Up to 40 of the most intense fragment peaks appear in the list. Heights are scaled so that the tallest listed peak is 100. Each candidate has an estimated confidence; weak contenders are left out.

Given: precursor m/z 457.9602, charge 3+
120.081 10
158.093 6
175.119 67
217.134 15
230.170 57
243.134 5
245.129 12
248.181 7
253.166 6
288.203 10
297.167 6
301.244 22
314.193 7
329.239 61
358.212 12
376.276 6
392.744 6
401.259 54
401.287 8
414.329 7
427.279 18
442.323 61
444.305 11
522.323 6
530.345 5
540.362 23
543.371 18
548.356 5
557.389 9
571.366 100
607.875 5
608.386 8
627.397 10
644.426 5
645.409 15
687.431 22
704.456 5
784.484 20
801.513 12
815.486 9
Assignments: 175.119 [y1] | 444.305 [y3] | 557.389 [y4] | 704.456 [y5] | 801.513 [y6] | 401.259 [y6++] | 522.323 [y8++] | 329.239 [b1] | 442.323 [b2] | 571.366 [b3] | 815.486 [b5] | 158.093 [y1-NH3] | 314.193 [y2-NH3] | 427.279 [y3-NH3] | 540.362 [y4-NH3] | 687.431 [y5-NH3] | 784.484 [y6-NH3] | 392.744 [y6-NH3++] | 301.244 [a1] | 414.329 [a2] | 543.371 [a3] | 217.134 [internal PF-CO] | 243.134 [internal LE] | 245.129 [internal PF] | 358.212 [internal PFL] | 530.345 [internal FLLR] | 627.397 [internal PFLLR] | 120.081 [imm(F)] | 230.170 [cleaved tag]
What it could be:
  [TMT6plex]-VLEPFLLRR, 0.99
Mods: a TMT 6/10/11-plex tag on the N-terminus
Theoretical neutral mass: 1370.8601 Da
Explained intensity: 89%
Protein match: Chromodomain-helicase-DNA-binding protein 2 (CHD2, O14647)
Organism: Homo sapiens
Neutral mass: 1370.859 Da
Residues whose order the peaks leave open: L7-R8

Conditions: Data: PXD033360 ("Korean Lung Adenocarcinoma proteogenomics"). Species: Homo sapiens. Sample details: material: lung tissue; clinical group: never-smoker lung adenocarcinoma without EGFR or ALK alteration; extract: tryptic peptides, high-pH reversed-phase fraction, global proteome; fraction: 2. For digestion, trypsin was used. The mass spectrometer used was Q Exactive, with HCD as the fragmentation method.